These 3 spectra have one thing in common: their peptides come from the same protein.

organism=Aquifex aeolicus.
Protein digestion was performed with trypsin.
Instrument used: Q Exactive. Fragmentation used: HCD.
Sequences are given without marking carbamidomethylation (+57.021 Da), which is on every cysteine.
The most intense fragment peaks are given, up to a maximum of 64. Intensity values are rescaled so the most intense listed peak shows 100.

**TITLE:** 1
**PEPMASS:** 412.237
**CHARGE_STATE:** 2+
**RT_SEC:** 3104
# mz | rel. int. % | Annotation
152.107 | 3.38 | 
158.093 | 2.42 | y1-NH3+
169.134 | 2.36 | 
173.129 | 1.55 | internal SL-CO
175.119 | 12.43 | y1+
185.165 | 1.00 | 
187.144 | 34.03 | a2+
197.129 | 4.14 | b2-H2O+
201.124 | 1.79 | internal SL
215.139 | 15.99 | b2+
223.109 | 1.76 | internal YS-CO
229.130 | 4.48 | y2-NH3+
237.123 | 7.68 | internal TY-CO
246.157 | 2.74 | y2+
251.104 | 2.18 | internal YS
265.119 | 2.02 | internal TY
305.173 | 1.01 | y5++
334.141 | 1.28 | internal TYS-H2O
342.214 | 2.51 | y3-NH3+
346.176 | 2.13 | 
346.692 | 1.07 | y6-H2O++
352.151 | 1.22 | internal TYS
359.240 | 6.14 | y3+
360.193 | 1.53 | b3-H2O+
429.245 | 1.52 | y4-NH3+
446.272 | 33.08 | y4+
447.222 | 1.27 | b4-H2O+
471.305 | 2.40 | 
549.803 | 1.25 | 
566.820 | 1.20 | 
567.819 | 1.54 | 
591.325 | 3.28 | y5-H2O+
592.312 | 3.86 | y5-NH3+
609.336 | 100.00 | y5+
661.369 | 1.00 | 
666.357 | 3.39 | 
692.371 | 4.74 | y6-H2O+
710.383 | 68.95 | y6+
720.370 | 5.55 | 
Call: ITYSLAR
Posterior probability: 0.99

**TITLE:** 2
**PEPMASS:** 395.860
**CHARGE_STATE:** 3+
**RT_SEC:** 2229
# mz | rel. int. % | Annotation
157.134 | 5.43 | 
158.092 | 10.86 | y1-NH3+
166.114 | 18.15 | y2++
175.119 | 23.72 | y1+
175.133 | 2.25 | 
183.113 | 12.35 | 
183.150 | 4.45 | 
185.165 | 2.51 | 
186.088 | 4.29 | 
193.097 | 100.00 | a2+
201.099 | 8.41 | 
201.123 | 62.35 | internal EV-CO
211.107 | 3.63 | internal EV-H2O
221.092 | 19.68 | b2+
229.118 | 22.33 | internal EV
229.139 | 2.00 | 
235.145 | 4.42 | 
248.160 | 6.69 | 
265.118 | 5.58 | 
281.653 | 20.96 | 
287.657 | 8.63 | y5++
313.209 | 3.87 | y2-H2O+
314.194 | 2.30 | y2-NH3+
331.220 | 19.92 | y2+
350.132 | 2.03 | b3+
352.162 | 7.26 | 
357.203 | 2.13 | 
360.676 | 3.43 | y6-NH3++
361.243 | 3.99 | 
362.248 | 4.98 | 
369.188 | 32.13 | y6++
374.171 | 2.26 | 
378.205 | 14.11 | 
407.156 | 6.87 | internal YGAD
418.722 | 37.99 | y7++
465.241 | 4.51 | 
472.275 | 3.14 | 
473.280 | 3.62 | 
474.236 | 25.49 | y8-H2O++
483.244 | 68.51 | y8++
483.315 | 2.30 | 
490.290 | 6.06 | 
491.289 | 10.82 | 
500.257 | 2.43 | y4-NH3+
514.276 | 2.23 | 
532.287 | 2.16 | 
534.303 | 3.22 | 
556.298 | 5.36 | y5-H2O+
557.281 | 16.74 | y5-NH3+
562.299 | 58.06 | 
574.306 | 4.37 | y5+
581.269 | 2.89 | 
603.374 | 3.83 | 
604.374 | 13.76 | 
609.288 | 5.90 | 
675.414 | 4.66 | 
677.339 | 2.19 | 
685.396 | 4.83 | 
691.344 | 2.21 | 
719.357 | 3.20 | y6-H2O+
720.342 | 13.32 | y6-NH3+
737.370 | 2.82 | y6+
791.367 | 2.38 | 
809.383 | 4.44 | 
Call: GYEVYGADRR
Posterior probability: 0.99

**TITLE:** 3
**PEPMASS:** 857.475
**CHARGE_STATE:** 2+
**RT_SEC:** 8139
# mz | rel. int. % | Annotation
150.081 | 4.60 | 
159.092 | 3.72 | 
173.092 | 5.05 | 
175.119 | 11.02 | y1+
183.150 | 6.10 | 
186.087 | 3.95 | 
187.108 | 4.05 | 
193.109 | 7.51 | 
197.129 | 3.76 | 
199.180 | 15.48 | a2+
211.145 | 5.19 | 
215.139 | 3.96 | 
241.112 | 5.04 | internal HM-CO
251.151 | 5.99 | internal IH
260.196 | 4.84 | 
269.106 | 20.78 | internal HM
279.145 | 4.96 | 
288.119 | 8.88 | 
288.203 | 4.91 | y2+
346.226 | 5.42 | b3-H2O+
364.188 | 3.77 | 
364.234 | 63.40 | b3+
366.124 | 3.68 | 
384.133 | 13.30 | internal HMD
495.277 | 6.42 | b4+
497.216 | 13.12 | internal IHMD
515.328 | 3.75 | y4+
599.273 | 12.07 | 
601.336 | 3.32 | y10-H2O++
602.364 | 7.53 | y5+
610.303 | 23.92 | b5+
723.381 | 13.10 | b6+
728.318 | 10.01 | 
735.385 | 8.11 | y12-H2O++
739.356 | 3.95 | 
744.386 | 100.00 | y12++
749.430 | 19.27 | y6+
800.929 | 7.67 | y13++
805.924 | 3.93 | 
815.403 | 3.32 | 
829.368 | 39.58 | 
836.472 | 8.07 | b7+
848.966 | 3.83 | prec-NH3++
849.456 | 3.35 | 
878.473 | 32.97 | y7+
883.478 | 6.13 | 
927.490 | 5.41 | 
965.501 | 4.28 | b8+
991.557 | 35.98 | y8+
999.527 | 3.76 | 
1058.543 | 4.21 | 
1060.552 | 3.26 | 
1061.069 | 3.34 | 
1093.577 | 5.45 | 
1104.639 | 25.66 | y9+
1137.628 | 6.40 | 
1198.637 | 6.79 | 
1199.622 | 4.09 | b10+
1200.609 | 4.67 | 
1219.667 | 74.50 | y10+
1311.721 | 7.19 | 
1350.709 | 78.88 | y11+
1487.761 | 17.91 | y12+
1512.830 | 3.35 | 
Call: IIHMDLLEFSNIIR
Posterior probability: 0.99

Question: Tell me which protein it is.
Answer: GDP-mannose 4,6-dehydratase (rfbD, O67175).

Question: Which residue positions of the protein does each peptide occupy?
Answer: GYEVYGADRR (27-36), IIHMDLLEFSNIIR (56-69), ITYSLAR (195-201).

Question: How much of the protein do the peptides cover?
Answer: 31 of 345 residues (9%).